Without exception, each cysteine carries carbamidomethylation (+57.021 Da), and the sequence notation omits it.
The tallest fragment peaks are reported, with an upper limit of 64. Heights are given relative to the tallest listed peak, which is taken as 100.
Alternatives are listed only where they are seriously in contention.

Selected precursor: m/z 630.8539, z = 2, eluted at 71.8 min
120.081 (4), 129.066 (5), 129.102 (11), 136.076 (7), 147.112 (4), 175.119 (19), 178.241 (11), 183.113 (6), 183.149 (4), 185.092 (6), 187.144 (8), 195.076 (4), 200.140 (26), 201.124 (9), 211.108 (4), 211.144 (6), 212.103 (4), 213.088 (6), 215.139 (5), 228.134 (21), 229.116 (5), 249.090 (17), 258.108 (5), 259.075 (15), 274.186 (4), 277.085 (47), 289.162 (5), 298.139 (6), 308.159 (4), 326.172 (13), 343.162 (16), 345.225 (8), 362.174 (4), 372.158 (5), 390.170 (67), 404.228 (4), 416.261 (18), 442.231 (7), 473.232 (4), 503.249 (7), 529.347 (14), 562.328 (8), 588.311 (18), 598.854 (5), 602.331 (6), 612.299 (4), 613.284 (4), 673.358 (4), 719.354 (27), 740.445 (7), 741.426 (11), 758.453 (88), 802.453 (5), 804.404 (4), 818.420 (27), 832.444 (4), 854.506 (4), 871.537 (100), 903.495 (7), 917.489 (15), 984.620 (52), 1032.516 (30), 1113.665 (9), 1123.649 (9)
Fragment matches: y1+ +R (175.119); y2+ +V (274.186); y3+ +A (345.225); y4+ +A (416.261); y5+ +I (529.347); y7+ +QT (758.453); y8+ +L (871.537); y9+ +L (984.620); y10+ +E (1113.665); b2+ +M(ox)E (277.085); b3+ +L (390.170); b4+ +L (503.249); y7-H2O+ (740.445); y7-NH3+ (741.426); y8-NH3+ (854.506); b2-CH4SO+ (213.088); b2-H2O+ (259.075); b3-CH4SO+ (326.172); b3-H2O+ (372.158); a2+ (249.090); a3+ (362.174); prec-CH4SO++ (598.854); int. TI-CO (187.144); int. TI (215.139)
Peptide call: M(ox)ELLQTIAAVR
Confidence in the match: almost certain, 99%
Molecular formula: C54H97N15O17S; Precursor error: +2.0 ppm; Bond coverage: 9 of 10; Measured neutral mass: 1259.693 Da; Order not fixed by the main ion series: Q5-T6

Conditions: Sample species: Moorella thermoacetica ATCC 39073. Sample conditions: strain: ATCC 39073. Proteins were digested with trypsin. Instrument: Orbitrap Fusion Lumos (fragmentation by HCD).